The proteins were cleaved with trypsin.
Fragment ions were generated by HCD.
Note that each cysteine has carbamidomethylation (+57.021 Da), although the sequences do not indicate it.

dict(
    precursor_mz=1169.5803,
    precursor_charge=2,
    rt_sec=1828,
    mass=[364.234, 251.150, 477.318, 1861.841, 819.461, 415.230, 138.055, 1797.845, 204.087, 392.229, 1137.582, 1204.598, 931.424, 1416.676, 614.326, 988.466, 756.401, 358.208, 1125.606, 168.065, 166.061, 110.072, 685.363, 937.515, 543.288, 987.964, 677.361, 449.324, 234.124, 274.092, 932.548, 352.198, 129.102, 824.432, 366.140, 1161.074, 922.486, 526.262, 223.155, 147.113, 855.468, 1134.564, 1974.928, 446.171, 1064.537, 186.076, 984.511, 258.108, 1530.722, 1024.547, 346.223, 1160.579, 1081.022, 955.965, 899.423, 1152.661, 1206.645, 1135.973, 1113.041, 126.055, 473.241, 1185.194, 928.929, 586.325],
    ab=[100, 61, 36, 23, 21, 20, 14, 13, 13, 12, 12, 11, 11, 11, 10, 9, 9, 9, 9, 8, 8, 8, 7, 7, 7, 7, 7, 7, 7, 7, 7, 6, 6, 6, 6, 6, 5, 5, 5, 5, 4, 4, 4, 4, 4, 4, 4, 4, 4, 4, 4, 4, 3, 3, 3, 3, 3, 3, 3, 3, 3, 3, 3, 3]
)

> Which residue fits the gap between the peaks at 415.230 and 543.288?
The difference is 128.058, which corresponds to glutamine (Q), residue mass 128.059.

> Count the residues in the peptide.
It contains 22 residues.

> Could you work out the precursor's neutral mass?
From (m/z − 1.00728) × 2 we get 2337.146 Da.

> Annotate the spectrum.
364.23 b3+; 251.15 b2+; 477.32 b4+; 1861.84 y18+; 415.23 y4+; 1797.85 y18-CH4SO+; 1137.58 precursor-CH4SO++; 1204.60 y12+; 931.42 y18++; 1416.68 y14+; 614.33 y6+; 988.47 y19++ isotope; 756.40 y8+; 358.21 y3+; 110.07 immonium H; 685.36 y7+; 543.29 y5+; 987.96 y19++; 449.32 a4+; 129.10 y1-H2O+; 1161.07 precursor-NH3++; 922.49 b8+; 526.26 y5-NH3+; 223.16 a2+; 147.11 y1+; 855.47 y9+; 1134.56 b10+; 1974.93 y19+; 446.17 int(PSM(ox)N); 984.51 y10+; 1530.72 y15+; 346.22 b3-H2O+; 1160.58 precursor-H2O++; 955.97 y19-CH4SO++; 899.42 y18-CH4SO++; 1113.04 y21++

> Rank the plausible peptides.
  IHILPSM(ox)NPDGYEVAAAQGPNK - 0.99

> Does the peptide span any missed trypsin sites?
Missed cleavages: none.

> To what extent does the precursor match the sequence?
m/z calculated: 1169.5784. Resulting error: +1.6 ppm.